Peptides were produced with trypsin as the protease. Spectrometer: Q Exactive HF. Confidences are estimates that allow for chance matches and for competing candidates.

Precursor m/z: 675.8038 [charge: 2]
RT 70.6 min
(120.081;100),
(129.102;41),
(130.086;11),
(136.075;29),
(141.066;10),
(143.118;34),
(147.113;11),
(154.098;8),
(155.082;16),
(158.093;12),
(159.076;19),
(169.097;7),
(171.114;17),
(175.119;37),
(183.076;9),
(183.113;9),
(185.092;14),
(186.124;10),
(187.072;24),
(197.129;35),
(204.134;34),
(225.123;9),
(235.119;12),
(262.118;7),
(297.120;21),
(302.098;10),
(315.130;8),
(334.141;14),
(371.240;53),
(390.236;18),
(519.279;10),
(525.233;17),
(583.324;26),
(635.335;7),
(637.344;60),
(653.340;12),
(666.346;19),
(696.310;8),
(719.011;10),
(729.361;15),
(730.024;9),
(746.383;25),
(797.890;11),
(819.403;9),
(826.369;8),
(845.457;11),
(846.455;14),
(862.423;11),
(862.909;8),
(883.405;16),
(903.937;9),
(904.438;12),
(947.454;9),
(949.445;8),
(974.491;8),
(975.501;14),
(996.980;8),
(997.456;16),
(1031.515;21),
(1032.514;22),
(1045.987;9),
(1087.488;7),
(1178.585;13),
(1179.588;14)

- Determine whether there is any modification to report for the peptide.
  Yes (cyclisation to pyroglutamate on the N-terminus and carbamidomethylation on C6).

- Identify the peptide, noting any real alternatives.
  [Gln->pyro-Glu]-QLENGC[Carbamidomethyl]FESVGK (99%)

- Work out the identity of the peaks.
  120.081  Imm-F
129.102  y1-H2O
130.086  y1-NH3
147.113  y1
186.124  y2-H2O
197.129  a2
204.134  y2
225.123  b2
390.236  y4
519.279  y5
525.233  b5
666.346  y6
826.369  y7
883.405  y8

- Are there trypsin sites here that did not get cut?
  Count: 0.

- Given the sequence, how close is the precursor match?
  Since the calculated m/z is 675.8034, the error works out to +0.7 ppm.

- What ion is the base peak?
  m/z 120.081 is due to Imm-F, that is, the immonium ion of phenylalanine.